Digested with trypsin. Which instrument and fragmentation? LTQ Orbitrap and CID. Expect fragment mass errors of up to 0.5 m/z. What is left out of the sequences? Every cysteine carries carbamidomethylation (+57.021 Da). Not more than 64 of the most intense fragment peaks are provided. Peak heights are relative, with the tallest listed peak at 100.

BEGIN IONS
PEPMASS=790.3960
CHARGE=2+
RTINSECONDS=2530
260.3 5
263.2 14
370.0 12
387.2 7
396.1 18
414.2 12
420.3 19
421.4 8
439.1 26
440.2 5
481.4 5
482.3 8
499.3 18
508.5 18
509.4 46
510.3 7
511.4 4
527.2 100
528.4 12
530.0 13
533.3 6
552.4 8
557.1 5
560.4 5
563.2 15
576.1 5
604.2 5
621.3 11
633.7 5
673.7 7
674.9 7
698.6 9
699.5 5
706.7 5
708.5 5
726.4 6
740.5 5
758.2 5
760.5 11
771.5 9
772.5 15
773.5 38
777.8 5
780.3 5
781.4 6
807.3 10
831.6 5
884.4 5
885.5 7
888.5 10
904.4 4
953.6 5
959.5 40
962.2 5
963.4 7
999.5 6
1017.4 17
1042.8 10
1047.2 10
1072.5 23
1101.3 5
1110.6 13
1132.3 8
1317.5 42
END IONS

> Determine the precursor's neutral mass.
1578.777 Da. Working: subtract the proton mass 1.00728 from the m/z, then multiply by 2.

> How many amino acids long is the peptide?
Length: 14 residues.

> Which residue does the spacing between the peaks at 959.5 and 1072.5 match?
The gap is 113.0, which matches leucine or isoleucine (L/I), residue mass 113.1.

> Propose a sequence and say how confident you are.
M[Oxidation]FNVLGEPIDGKPF (confidence 0.99)

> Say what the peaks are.
263.2 y(2), 563.2 y(5), 773.5 y(7), 387.2 y(7)++, 959.5 y(9), 1072.5 y(10), 621.3 b(5), 807.3 b(7), 904.4 b(8), 1017.4 b(9), 1317.5 b(12), 884.4 y(8)-H2O, 885.5 y(8)-NH3, 604.2 b(5)-NH3, 999.5 b(9)-H2O, 781.4 precursor-H2O++

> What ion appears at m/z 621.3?
The signal at m/z 621.3 is annotated b(5): the first 5 residues (MFNVL), charge 1+.

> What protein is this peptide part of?
ATP synthase subunit beta (atpD_2, A0A1F2PFQ4, Acetobacterium wieringae), residues 90 to 103.